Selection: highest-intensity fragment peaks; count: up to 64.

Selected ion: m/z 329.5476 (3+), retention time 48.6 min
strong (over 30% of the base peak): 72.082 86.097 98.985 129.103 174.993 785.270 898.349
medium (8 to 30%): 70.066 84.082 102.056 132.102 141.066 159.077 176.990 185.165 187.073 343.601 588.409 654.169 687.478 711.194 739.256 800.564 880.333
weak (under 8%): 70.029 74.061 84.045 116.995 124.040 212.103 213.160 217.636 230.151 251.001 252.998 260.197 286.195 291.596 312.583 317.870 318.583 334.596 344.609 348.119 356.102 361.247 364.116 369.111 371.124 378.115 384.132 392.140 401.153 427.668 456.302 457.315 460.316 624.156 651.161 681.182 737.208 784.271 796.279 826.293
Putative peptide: GELVKVTKI (confidence 0.99)
PTMs: none
Elemental formula: C45H83N11O13
Calculated monoisotopic mass: 985.6172 Da
Matched intensity: 36%
Bond coverage: 7 of 8
Organism: Homo sapiens
Neutral mass: 985.621 Da
Peak assignments:
132.102	y1
260.197	y2
361.247	y3
460.316	y4
588.409	y5
687.478	y6
800.564	y7
187.073	b2
286.195	y5-17(2+)
456.302	y8-18(2+)
159.077	a2
457.315	KVTK internal
72.082	immonium V
74.061	immonium T
84.045	immonium E-18
84.082	immonium K-17
86.097	immonium L/I
102.056	immonium E

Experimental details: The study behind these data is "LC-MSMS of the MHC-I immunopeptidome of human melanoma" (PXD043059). The biological material was derived from Homo sapiens. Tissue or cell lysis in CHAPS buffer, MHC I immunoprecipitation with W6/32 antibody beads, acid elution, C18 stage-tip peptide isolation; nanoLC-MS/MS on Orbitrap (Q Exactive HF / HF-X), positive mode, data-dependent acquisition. Experimental condition: extract: MHC class I immunoprecipitated peptides. Data were acquired on peptides that had not been treated with a protease.